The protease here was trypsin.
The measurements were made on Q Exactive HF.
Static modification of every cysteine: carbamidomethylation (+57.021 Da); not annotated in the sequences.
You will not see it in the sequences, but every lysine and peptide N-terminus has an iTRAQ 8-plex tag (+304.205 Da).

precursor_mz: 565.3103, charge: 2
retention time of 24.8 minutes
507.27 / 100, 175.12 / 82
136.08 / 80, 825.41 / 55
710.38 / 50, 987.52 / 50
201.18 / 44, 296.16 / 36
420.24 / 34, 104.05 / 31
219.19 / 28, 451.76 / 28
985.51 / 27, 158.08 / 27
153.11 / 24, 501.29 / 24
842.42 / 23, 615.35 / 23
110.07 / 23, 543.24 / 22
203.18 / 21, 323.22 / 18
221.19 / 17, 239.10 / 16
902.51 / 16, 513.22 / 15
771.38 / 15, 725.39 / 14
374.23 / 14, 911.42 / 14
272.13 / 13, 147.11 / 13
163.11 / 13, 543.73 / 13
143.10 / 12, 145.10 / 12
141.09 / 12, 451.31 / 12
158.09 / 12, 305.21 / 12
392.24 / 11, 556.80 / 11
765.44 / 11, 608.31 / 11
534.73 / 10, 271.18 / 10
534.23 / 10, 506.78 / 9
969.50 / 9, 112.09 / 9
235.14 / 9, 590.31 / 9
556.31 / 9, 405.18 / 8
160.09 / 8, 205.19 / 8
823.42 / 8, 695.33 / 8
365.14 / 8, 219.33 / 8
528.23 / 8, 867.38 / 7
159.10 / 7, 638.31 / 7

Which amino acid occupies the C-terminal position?
Arginine (R)

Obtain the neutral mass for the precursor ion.
1128.606 Da, calculated as (m/z − 1.00728) × 2.

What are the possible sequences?
DSTYALR
Certainty: confident
Close rivals: n/a

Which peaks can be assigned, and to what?
507.27 -> b2 | 175.12 -> y1 | 136.08 -> imm Y | 710.38 -> y6 | 420.24 -> b1 | 842.42 -> b5 | 771.38 -> b4 | 158.09 -> y1-NH3 | 392.24 -> a1 | 556.80 -> parent-NH3^2 | 608.31 -> b3 | 271.18 -> y2-NH3 | 112.09 -> imm R-NH3 | 590.31 -> b3-H2O | 556.31 -> parent-H2O^2

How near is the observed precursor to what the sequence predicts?
Taking 565.3114 as the calculated m/z, the error equals -1.9 ppm.

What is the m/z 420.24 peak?
Assignment for m/z 420.24: b1, i.e. the first residue (D), charge 1+.